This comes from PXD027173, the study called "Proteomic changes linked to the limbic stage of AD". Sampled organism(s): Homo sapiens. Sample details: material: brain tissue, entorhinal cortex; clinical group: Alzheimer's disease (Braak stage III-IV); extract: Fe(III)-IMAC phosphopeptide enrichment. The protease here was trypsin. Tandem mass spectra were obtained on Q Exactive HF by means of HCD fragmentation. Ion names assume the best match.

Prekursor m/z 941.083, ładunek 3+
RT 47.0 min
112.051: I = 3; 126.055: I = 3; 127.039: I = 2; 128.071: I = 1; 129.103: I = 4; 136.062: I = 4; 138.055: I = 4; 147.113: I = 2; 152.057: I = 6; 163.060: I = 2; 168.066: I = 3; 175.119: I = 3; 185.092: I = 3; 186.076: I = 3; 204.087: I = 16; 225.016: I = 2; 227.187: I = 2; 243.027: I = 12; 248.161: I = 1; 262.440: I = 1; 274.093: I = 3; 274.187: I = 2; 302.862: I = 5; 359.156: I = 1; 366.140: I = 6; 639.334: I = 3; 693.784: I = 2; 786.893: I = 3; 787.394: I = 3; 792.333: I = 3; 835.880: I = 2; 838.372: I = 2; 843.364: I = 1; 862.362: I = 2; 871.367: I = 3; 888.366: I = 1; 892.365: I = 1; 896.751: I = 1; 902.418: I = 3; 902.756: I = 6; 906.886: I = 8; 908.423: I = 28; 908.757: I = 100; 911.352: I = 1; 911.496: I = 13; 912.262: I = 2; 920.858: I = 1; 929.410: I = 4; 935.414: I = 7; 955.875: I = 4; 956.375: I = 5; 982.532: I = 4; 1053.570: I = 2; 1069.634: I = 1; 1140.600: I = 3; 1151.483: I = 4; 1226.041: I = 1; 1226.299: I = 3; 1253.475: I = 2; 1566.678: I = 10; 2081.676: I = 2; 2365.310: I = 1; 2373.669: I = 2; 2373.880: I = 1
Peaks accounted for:
175.119 y1
274.187 y2
911.496 y8
982.532 y9
1053.570 y10
1140.600 y11
639.334 y12(2+)
835.880 y15(2+)
862.362 b8
1151.483 b11
955.875 b18(2+)
786.893 y15-98(2+)
792.333 b15-98(2+)
871.367 b17-98(2+)
911.352 b17-18(2+)
906.886 b18-98(2+)
908.423 p-98(3+)
935.414 p-17(3+)
787.394 y15-98(2+) iso1
956.375 b18(2+) iso1
ID: SRDESASETSTPS(ph)EHSAAPSPQVEVR - fairly high, 90%
PTMs: phosphorylation on S13
Bonds covered: 9 of 25
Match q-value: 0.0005
Source protein: Unconventional myosin-XVIIIa (MYO18A, Q92614)
Position in protein: 145-170
Protein's organism: Homo sapiens
Observed mass: 2820.227 Da
Residues the ladder does not order: S1-E8, T9-T11, P12-E14, P19-E24